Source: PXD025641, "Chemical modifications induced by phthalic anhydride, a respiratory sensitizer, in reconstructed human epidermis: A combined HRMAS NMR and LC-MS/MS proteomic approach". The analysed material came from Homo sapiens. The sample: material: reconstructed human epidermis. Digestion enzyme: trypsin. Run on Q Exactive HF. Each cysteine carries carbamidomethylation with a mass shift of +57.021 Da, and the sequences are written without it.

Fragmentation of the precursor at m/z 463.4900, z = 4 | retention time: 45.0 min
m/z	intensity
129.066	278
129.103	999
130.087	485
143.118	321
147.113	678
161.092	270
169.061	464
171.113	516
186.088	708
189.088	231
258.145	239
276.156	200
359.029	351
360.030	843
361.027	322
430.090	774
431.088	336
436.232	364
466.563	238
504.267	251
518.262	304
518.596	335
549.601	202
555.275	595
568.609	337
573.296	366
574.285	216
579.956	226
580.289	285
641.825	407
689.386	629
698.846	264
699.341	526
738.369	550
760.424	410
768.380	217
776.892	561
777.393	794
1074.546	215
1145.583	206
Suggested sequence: LGQGVNHAADQAGKEVEK, 99%
Chemical formula: C77H127N25O28 | Theoretical neutral mass: 1849.9282 Da | Bond coverage: 12 of 17 | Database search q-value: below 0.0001 | Taxon: Homo sapiens | Residues the ladder does not order: G4-V5, A9-Q11, G13-K14, E15-V16
Peak identities: y(1)-H2O+ at 129.103 | y(15)++ iso1 at 777.393 | int(GQ) at 186.088 | y(1)+ at 147.113 | y(6)+ at 689.386 | y(15)++ at 776.892 | b(2)+ at 171.113 | y(1)-NH3+ at 130.087 | y(7)+ at 760.424 | y(12)++ at 641.825 | y(11)++ at 573.296 | y(8)-NH3++ at 436.232 | y(15)+++ iso1 at 518.596 | a(2)+ at 143.118 | y(15)+++ at 518.262 | y(17)+++ iso1 at 580.289 | int(AG) at 129.066 | y(13)++ at 698.846 | y(4)+ at 504.267 | y(2)-H2O+ at 258.145 | y(17)+++ at 579.956 | y(15)-NH3++ at 768.380 | y(10)+ at 1074.546 | y(11)+ at 1145.583 | y(2)+ at 276.156